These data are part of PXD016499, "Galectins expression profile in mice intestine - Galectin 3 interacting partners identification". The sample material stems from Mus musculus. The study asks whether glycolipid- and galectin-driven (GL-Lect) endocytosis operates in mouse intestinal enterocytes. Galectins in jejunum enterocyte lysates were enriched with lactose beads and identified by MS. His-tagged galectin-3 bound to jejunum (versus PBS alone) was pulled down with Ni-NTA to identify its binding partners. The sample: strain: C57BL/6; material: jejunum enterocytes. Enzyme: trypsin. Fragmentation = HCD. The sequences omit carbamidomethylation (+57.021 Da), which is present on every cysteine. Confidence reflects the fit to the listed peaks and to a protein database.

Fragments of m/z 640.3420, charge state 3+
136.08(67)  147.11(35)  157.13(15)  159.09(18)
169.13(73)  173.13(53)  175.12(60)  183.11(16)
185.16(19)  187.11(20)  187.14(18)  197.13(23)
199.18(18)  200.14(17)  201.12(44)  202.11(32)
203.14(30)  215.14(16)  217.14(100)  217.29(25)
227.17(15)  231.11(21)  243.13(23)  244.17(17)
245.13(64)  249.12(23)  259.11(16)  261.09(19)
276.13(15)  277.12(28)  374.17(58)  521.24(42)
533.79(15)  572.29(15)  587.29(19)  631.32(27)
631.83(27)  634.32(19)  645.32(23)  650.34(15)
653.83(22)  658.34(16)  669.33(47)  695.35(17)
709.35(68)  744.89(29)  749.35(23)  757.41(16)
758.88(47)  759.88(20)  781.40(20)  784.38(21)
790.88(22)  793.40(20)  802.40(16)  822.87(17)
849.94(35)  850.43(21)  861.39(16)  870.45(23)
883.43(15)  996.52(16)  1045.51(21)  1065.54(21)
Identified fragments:
  203.14 y2 +LA
  245.13 b2 +IM
  374.17 b3 +E
  521.24 b4 +F
  634.32 b5 +I
  645.32 b10(2+)
  709.35 b11(2+) +Q
  758.88 b12(2+) +V
  849.94 b14-H2O(2+)
  850.43 b14-NH3(2+)
  217.14 a2
Candidate peptides:
#1 IMEFIKENHFQVLSLA: near certain
Mods: none | Precursor error: +1.0 ppm | Share of listed intensity explained: 28% | Protein match: GTPase IMAP family member GIMD1 (Gimd1, E9PW74) | Species: Mus musculus | Measured neutral mass: 1918.004 Da